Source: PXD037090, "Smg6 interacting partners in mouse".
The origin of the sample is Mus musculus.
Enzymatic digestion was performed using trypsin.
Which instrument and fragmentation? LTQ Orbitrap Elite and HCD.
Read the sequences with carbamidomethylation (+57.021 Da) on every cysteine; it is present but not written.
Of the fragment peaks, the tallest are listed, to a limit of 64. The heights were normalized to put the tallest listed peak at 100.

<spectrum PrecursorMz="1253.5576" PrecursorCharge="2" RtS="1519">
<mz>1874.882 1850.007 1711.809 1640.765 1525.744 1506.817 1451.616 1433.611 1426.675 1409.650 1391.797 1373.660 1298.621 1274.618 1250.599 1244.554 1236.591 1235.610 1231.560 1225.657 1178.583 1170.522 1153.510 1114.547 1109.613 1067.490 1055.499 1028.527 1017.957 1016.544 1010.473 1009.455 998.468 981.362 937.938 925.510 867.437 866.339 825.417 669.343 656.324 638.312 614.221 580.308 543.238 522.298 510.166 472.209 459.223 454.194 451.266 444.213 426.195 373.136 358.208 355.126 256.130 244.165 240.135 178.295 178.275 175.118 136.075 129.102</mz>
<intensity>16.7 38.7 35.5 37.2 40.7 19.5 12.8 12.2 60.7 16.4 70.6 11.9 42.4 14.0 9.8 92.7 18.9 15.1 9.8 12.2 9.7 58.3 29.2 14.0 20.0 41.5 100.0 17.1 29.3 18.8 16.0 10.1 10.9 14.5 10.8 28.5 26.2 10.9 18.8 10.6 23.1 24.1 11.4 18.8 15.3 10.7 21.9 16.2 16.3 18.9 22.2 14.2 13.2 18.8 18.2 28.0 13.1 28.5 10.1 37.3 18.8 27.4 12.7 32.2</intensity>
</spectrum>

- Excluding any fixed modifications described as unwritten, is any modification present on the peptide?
  Nope.

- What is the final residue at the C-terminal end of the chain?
  Arginine [R].

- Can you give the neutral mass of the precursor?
  That works out to 2505.101 Da: (m/z − 1.00728) × 2.

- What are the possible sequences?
  1. EAGDVCYADVQKDGMGMVEYLR (99%)

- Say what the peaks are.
  136.075 [immonium Y], 175.118 [y1], 355.126 [b4-H2O], 373.136 [b4], 451.266 [y3], 454.194 [b5-H2O], 472.209 [b5], 510.166 [int(CYAD)], 580.308 [y4], 614.221 [b6-H2O], 866.339 [b8], 867.437 [y7], 937.938 [y16^2], 981.362 [b9], 998.468 [y8], 1009.455 [y17-NH3^2], 1017.957 [y17^2], 1055.499 [y9], 1067.490 [y18^2], 1153.510 [y20^2], 1170.522 [y10], 1244.554 [precursor-H2O^2], 1298.621 [y11], 1409.650 [y12-NH3], 1426.675 [y12], 1433.611 [b13-H2O], 1451.616 [b13], 1525.744 [y13], 1640.765 [y14], 1711.809 [y15], 1874.882 [y16]

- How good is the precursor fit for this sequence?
  The expected m/z is 1253.5560, making the error +1.3 ppm.

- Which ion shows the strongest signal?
  For m/z 1055.499, the assignment is y9: the last 9 residues (GMGMVEYLR), charge 1+.

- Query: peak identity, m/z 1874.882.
  mz=1874.882; ion=y16; description=the last 16 residues (YADVQKDGMGMVEYLR), charge 1+

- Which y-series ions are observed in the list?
  y1, y3, y4, y7, y8, y9, y10, y11, y12, y13, y14, y15, y16, y17, y18 and y20.